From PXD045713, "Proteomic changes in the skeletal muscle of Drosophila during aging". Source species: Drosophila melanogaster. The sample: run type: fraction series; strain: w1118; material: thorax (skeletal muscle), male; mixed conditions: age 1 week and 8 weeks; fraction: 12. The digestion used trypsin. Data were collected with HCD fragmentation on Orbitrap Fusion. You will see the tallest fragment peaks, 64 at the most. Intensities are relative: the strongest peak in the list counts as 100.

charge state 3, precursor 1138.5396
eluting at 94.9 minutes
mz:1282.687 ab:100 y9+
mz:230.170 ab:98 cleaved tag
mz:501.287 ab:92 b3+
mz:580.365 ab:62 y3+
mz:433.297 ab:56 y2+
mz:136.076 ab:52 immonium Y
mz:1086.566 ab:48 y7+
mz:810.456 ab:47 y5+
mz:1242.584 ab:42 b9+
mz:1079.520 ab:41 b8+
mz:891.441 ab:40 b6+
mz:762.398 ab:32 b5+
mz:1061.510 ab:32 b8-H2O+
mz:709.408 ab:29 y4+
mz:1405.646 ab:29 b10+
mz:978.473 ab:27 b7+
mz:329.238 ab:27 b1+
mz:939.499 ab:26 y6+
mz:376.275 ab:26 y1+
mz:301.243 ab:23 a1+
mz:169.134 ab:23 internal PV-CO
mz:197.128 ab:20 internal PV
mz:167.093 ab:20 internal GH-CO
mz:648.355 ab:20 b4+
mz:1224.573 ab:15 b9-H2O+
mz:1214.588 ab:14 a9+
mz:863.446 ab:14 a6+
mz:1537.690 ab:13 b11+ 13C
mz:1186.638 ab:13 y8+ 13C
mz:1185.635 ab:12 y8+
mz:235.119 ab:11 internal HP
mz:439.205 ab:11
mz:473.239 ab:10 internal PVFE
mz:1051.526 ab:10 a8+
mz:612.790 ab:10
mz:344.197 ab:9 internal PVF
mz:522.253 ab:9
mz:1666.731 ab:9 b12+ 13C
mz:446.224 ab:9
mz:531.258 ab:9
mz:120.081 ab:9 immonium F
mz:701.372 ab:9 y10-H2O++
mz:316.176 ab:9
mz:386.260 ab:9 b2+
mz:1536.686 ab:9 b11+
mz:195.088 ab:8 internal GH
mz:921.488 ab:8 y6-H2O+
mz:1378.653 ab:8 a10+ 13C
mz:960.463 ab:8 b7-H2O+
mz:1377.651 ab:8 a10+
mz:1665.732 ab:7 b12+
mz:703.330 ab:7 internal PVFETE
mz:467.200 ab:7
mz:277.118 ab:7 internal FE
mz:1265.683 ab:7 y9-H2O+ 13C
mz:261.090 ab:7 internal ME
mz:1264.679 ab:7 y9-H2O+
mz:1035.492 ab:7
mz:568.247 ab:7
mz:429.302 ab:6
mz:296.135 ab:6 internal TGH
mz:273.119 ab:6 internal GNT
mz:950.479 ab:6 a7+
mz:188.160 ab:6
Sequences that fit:
1. [TMT6plex]-VGDFNESTYYMEGNTGHPVFETEFGK[TMT6plex]	99%
Modified residues: a TMT 6/10/11-plex tag on the N-terminus and a TMT 6/10/11-plex tag on K26; Calculated mass: 3412.5964 Da; Precursor error: +0.2 ppm; Bond coverage: 21 of 25; Source protein: Beta-ureidopropionase (pyd3, Q6NP10); Taxon: Drosophila melanogaster